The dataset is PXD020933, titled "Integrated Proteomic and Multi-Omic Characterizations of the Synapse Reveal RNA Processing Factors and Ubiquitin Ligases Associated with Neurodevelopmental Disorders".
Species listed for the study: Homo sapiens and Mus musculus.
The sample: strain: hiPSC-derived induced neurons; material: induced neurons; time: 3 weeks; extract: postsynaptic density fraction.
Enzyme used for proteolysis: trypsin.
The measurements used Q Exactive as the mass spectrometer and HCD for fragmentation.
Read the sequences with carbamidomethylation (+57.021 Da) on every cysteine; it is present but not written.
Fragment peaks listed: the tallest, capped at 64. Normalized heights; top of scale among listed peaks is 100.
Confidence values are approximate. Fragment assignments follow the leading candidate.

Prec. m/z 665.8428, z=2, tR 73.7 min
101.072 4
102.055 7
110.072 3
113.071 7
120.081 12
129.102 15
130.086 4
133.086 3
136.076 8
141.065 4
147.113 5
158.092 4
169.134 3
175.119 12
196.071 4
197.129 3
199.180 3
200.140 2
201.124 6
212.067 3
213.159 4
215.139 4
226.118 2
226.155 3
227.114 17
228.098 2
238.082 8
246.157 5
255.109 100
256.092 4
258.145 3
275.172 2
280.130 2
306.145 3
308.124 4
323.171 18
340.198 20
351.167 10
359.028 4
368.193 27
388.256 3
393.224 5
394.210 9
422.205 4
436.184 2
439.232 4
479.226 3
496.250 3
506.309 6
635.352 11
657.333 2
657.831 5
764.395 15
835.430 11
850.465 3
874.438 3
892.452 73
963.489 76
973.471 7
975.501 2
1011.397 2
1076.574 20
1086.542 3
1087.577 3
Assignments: 175.119: y(1) +R | 246.157: y(2) +A | 393.224: y(3) +F | 506.309: y(4) +L | 635.352: y(5) +E | 764.395: y(6) +E | 835.430: y(7) +A | 892.452: y(8) +G | 963.489: y(9) +A | 1076.574: y(10) +L | 141.065: b(1) +[Delta:H(2)C(2)]-N | 255.109: b(2) +N | 368.193: b(3) +L | 439.232: b(4) +A | 496.250: b(5) +G | 158.092: y(1)-NH3 | 874.438: y(8)-H2O | 238.082: b(2)-NH3 | 351.167: b(3)-NH3 | 422.205: b(4)-NH3 | 479.226: b(5)-NH3 | 113.071: a(1) | 227.114: a(2) | 340.198: a(3) | 657.333: prec-NH3(2+) | 102.055: imm E | 120.081: imm F
Best candidate: [Delta:H(2)C(2)]-NNLAGAEELFAR [moderate, 70%]
Precursor neutral mass: 1329.671 Da